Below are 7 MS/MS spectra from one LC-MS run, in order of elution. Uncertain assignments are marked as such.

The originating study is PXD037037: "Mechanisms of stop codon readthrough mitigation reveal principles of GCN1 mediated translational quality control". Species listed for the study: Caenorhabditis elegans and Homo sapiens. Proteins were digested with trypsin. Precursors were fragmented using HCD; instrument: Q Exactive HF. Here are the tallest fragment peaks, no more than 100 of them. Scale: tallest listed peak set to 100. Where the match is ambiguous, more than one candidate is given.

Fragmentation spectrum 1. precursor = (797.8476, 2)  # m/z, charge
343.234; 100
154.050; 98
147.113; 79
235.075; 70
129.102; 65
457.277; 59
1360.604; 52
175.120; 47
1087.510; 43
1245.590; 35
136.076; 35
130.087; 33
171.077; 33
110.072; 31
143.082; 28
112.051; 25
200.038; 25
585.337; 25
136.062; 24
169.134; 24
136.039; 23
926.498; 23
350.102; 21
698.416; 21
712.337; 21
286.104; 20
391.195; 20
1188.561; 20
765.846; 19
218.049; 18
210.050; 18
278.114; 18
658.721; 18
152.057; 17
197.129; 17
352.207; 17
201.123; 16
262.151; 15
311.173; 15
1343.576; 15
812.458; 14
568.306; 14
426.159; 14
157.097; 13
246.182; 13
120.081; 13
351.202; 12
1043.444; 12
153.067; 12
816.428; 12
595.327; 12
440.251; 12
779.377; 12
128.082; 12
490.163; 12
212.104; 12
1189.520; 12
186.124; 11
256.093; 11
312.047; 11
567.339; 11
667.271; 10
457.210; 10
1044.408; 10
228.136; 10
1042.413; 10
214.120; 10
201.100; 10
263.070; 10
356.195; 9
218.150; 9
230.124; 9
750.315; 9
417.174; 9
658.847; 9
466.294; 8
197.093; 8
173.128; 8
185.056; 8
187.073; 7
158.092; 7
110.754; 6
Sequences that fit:
1) SM[+15.9949]DGTC[+57.0215]N[+0.9840]NLQNPVK [95%]
2) SM[+15.9949]DGTC[+57.0215]NN[+0.9840]LQNPVK [5%]
The peaks do not settle the modification site.
Peak annotations (first sequence): y1 +K 147.113; y2 +V 246.182; y3 +P 343.234; y4 +N 457.277; y5 +Q 585.337; y6 +L 698.416; y7 +N 812.458; y9 +C[+57.0215]N[+0.9840] 1087.510; y10 +T 1188.561; y11 +G 1245.590; y12 +D 1360.604; b2 +SM[+15.9949] 235.075; b3 +D 350.102; y1-18 129.102; y1-17 130.087; y4-17 440.251; y5-17 568.306; y12-17 1343.576; b2-64 171.077; b3-64 286.104; b5-18 490.163; precursor-64^2 765.846; int(NPV) 311.173; int(NLQ) 356.195

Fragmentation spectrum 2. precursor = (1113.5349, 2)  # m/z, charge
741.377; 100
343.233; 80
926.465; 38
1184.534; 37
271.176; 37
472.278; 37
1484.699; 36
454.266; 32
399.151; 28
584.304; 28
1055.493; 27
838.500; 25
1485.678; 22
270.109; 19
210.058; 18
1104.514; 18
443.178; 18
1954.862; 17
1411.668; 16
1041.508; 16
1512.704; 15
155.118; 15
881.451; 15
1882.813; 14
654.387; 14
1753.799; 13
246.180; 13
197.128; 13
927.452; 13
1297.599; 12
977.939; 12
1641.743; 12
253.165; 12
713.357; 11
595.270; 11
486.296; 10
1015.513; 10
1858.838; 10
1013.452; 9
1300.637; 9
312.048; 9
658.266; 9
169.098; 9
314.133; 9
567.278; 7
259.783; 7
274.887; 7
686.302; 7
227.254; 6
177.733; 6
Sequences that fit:
1) KAAPTDETNIEEGGAPGDEPVK with an M+1 precursor [99%]
Peak annotations: y2 +VK 246.180; y3 +P 343.233; y4 +E 472.278; y7 +PGD 741.377; y10 +GGA 926.465; y11 +E 1055.493; y12 +E 1184.534; y14 +NI 1411.668; y15 +T 1512.704; y16 +E 1641.743; y19 +PTD 1954.862; y19^2 977.939; y20^2 +A 1013.452; b3 +KAA 271.176; b6 +PTD 584.304; b7 +E 713.357; b10 +TNI 1041.508; b15 1484.699; b18 +PGD 1753.799; b19 +E 1882.813; y4-18 454.266; b3-18 253.165; b6-17 567.278; precursor-17^2 1104.514; int(AP) 169.098; int(PV) 197.128; int(PGD) 270.109; int(PTD) 314.133; int(PGDE) 399.151; int(PTDE) 443.178; int(PGDEPV) 595.270; int(PTDETN) 658.266

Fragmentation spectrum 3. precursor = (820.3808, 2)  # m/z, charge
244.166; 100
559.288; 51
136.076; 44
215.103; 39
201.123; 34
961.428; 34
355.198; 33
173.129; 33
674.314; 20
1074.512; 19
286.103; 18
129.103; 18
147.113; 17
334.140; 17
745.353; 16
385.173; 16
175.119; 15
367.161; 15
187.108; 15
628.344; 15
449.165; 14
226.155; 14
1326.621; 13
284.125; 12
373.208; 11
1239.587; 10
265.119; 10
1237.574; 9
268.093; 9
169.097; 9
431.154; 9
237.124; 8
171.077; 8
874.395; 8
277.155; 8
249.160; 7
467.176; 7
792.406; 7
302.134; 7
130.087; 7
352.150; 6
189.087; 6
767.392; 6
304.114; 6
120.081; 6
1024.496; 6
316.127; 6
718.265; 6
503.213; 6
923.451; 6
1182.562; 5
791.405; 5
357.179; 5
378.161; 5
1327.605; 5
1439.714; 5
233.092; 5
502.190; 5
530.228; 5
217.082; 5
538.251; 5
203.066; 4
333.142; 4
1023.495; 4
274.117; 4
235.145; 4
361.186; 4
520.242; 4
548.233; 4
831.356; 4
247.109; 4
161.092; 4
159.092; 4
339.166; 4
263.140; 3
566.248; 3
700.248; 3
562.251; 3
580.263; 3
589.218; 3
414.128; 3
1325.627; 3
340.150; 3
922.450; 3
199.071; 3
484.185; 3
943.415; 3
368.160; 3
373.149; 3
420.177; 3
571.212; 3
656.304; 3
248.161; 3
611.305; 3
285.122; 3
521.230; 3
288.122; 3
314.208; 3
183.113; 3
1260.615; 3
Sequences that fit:
1) VDSTYLSEAN[+0.9840]WEPK [99%]
Peak annotations: y1 +K 147.113; y2 +P 244.166; y3 +E 373.208; y4 +W 559.288; y5 +N[+0.9840] 674.314; y6 +A 745.353; y7 +E 874.395; y8 +S 961.428; y9 +L 1074.512; y10 +Y 1237.574; b2 +VD 215.103; b3 +S 302.134; b5 +TY 566.248; y1-18 129.103; y1-17 130.087; y2-18 226.155; y3-18 355.198; y5-18 656.304; y8-18 943.415; b3-18 284.125; b4-18 385.173; b5-18 548.233; a2 187.108; a5 538.251; int(ST-28) 161.092; int(ST-18) 171.077; int(LS-28) 173.129; int(LS-18) 183.113; int(ST) 189.087; int(SE-18) 199.071; int(LS) 201.123; int(DS) 203.066; int(SE) 217.082; int(TY-28) 237.124; int(TY-18) 247.109; int(YL-28) 249.160; int(TY) 265.119; int(YL) 277.155; int(DST-18) 286.103; int(SEA) 288.122; int(DST) 304.114; int(WE) 316.127; int(STY-18) 334.140; int(STY) 352.150; int(AN[+0.9840]W) 373.149; int(N[+0.9840]WE) 431.154; int(DSTY) 467.176; Y immonium 136.076; W immonium 159.092

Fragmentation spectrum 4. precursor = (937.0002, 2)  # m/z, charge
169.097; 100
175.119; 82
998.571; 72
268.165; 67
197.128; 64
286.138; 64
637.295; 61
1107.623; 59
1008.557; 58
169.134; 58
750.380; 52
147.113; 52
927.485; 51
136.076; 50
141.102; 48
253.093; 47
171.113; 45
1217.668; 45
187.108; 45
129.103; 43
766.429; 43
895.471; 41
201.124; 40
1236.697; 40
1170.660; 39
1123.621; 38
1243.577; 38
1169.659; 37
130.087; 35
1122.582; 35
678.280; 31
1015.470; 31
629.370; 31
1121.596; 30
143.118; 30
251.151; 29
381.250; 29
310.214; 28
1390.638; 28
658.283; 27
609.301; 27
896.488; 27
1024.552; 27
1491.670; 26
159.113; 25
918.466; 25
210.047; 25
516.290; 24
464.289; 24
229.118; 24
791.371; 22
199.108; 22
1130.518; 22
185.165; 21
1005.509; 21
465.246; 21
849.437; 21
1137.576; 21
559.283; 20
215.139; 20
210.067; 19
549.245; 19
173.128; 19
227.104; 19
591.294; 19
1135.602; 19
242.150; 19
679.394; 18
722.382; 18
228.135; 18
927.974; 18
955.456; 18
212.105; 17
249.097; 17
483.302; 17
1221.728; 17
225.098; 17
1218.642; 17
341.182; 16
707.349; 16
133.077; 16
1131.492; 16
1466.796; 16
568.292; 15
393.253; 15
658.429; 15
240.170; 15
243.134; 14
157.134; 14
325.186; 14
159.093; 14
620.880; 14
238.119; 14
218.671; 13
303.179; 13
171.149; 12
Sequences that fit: none found

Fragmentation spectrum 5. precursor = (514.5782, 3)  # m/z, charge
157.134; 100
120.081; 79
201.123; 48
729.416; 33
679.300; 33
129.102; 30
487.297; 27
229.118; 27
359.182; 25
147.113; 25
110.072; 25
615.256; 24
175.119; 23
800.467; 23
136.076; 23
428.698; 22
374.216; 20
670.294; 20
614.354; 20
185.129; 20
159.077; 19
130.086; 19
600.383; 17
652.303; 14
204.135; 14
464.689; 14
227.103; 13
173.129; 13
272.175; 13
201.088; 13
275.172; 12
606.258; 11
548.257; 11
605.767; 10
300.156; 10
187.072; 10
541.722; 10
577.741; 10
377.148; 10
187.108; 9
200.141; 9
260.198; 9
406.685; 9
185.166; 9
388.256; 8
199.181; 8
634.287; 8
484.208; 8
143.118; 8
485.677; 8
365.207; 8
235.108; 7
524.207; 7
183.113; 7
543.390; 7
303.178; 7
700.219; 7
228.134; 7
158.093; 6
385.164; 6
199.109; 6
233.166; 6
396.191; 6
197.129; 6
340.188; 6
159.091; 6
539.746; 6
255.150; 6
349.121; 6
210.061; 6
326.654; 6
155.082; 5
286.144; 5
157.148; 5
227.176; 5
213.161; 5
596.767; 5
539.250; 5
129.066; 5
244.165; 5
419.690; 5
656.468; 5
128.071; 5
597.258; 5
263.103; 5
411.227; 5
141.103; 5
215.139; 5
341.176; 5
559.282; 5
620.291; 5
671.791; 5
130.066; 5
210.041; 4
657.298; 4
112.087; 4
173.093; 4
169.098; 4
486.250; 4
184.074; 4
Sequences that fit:
1) AIFDNITDPELAGK plus a calcium ion in place of two protons (+37.947 Da), site not determined [90%]
Peak annotations: y1 +K 147.113; y2 +G 204.135; y3 +A 275.172; y4 +L 388.256; y6 +PE[+37.9469] 652.303; y6^2 326.654; y10^2 548.257; y11^2 +D 605.767; y12^2 +F 679.300; b2 +AI 185.129; y1-18 129.102; y1-17 130.086; y2-17 187.108; y6-18 634.287; y10-18^2 539.250; y10-17^2 539.746; y11-18^2 596.767; y11-17^2 597.258; y12-18^2 670.294; a2 157.134; int(FDN) 377.148; F immonium 120.081

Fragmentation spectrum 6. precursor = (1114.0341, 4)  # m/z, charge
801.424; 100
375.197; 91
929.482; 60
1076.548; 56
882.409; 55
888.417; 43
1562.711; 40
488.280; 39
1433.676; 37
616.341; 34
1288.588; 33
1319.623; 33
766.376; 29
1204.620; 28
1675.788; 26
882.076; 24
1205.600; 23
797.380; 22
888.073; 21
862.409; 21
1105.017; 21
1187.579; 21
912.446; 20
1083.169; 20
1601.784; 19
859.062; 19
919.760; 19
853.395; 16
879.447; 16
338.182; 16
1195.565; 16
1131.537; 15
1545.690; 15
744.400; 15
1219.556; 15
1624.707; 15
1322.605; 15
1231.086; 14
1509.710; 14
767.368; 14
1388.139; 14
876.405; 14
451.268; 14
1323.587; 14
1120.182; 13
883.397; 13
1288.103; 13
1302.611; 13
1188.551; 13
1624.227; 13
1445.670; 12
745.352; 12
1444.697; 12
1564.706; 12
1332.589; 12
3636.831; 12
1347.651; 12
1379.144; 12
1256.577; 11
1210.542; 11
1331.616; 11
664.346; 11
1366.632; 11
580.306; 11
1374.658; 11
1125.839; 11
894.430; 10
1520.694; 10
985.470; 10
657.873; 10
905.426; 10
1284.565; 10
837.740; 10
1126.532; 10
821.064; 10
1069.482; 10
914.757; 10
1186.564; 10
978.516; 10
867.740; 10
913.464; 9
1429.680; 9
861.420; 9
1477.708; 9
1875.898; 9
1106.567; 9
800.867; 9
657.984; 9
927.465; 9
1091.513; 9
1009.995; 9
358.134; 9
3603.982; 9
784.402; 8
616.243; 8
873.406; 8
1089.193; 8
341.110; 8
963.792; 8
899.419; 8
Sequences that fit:
1) HSLLEADIVAHQDRVGEM[+15.9949]N[+0.9840]EQADSLLENDQFQGQQIAER with an M+2 precursor [40%]
2) HSLLEADIVAHQ[+0.9840]DRVGEM[+15.9949]NEQADSLLENDQFQGQQIAER with an M+2 precursor [25%]
3) HSLLEADIVAHQDRVGEM[+15.9949]NEQADSLLENDQFQGQQIAER with an M+3 precursor [20%]
The extra dalton could be deamidation or an isotope peak.
Peak annotations (first sequence): y3 +AER 375.197; y4 +I 488.280; y5 +Q 616.341; y6 +Q 744.400; y7 +G 801.424; y8 +Q 929.482; y9 +F 1076.548; y10 +Q 1204.620; y11 +D 1319.623; y12 +N 1433.676; y13 +E 1562.711; y14 +L 1675.788; y16 +SL 1875.898; b3 +HSL 338.182; b4 +L 451.268; b5 +E 580.306; b7 +AD 766.376; b8 +I 879.447; b9 +V 978.516; b13 1429.680; b20^2 1131.537; b21^2 +Q 1195.565; b21^3 797.380; b22^2 +A 1231.086; b22^3 821.064; b23^2 +D 1288.588; b24^3 +S 888.417; b26^3 +LL 963.792; b27^2 +E 1509.710; b29^2 +ND 1624.227; b29^3 1083.169; b30^3 +Q 1125.839; y7-17 784.402; y8-17 912.446; y10-17 1187.579; y11-17 1302.611; y13-17 1545.690; y28-17^2 1624.707; b17-17^2 927.465; b21-18^2 1186.564; b24-17^2 1323.587; int(NDQ) 358.134

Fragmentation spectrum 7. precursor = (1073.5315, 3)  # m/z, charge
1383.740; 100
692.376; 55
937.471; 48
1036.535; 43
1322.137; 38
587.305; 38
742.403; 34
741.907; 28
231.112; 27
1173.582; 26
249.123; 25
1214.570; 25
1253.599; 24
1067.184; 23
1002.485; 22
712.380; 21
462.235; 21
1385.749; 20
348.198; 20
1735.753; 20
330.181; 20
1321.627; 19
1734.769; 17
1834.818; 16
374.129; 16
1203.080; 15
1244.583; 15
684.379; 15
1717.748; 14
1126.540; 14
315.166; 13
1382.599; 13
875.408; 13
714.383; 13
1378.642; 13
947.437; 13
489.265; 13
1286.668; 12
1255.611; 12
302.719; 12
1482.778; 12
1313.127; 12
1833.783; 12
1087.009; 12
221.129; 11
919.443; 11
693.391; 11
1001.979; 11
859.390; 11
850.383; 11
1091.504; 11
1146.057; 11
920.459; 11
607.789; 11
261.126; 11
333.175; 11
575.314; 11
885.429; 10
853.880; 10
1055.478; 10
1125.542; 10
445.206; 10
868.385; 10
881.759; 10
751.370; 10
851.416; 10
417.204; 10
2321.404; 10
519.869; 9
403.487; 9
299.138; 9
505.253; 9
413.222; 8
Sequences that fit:
1) FTVNLHTNTADFSGN[+0.9840]DVPLHVSVRFDEGK with an M+1 precursor [90%]
Peak annotations: y3 +EGK 333.175; y6 +RFD 751.370; y8 +SV 937.471; y9 +V 1036.535; y10 +H 1173.582; y10^2 587.305; y11 +L 1286.668; y12 +P 1383.740; y12^2 692.376; y13 +V 1482.778; y13^2 741.907; y16^2 +GN[+0.9840]D 885.429; y18^2 +FS 1002.485; y21^2 +TAD 1146.057; y22^2 +N 1203.080; y23^2 +T 1253.599; y24^2 +H 1322.137; y25^2 +L 1378.642; b2 +FT 249.123; b3 +V 348.198; b4 +N 462.235; b5 +L 575.314; b6 +H 712.380; b11 1214.570; b11^2 607.789; b16 1735.753; b16^2 868.385; b17 +V 1834.818; b20^2 +PLH 1091.504; y3-18 315.166; y7-17^2 417.204; y8-17 920.459; y20-17^2 1087.009; y23-18^2 1244.583; y24-18^2 1313.127; b2-18 231.112; b3-18 330.181; b4-17 445.206; b16-18 1717.748; b16-18^2 859.390; a2 221.129; a6 684.379; precursor-18^3 1067.184; y13^2 13C 742.403